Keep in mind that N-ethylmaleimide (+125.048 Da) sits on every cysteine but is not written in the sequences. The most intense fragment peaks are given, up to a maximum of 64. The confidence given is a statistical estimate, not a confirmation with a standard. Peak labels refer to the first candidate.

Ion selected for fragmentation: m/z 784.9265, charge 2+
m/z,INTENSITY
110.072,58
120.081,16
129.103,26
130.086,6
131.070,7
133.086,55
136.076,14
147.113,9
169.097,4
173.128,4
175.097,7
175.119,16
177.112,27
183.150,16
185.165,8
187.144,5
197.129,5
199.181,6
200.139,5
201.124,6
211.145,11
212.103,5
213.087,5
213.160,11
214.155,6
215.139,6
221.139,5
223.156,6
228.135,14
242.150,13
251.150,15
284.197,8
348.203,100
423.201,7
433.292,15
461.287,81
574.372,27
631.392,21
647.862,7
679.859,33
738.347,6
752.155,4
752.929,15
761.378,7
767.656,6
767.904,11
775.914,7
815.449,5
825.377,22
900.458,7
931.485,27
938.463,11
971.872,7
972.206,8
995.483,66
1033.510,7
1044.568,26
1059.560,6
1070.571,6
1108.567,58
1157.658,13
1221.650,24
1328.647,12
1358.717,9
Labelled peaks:
175.119  y1
423.201  y3
738.347  y6
825.377  y7
938.463  y8
995.483  y9
1108.567  y10
1221.650  y11
1358.717  y12
679.859  y12(2+)
211.145  b2
348.203  b3
461.287  b4
574.372  b5
631.392  b6
761.378  y7-CH4SO
931.485  y9-CH4SO
1044.568  y10-CH4SO
1157.658  y11-CH4SO
647.862  y12-CH4SO(2+)
183.150  a2
433.292  a4
752.929  precursor-CH4SO(2+)
775.914  precursor-H2O(2+)
173.128  int LS-CO
201.124  int LS
223.156  int HL-CO
251.150  int HL
284.197  int LLG
110.072  imm. H
Top hit: (+26)-IAHLLGLSVTDM(ox)TR
Assignment confidence: 90%
Monoisotopic mass: 1567.8392 Da
Cleavages seen: 9 of 13
Neutral mass: 1567.838 Da

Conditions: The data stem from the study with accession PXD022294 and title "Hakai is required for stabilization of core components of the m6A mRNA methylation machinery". The sample derives from Drosophila melanogaster. Recorded for this sample: strain: S2R+; material: cells; genotype: control knockdown (lacZ dsRNA). The digestion used trypsin. Setup: Q Exactive Plus, HCD.